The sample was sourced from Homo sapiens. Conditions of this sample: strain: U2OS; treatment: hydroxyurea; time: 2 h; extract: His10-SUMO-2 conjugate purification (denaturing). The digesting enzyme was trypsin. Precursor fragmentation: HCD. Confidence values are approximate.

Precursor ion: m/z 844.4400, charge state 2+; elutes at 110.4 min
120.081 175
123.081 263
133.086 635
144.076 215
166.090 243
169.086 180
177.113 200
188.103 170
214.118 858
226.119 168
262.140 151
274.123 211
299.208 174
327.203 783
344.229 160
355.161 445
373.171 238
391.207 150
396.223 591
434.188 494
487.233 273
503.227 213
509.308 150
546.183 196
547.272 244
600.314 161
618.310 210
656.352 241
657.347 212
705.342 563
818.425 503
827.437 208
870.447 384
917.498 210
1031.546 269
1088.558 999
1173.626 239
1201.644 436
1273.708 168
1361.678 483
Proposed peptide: (+43.01)-GLLC(+57.02)LGNVISALGDDK
How sure: very strong, 99%
Alternative assignments: none in contention
Modified residues: carbamylation on the N-terminus and carbamidomethylation on C4
Molecular formula: C71H122N20O25S
Calculated mass: 1686.8611 Da
Mass error: +2.6 ppm
Bond coverage: 12 of 15
Order not fixed by the main ion series: G1-L2, G13-D14, D15-K16
Peak assignments: 214.118 b2 | 262.140 y2 | 274.123 internal-LC(+57.02) | 299.208 a3 | 327.203 b3 | 434.188 y4 | 487.233 b4 | 547.272 y5 | 600.314 b5 | 618.310 y6 | 705.342 y7 | 818.425 y8 | 870.447 b8 | 917.498 y9 | 1031.546 y10 | 1088.558 y11 | 1201.644 y12 | 1361.678 y13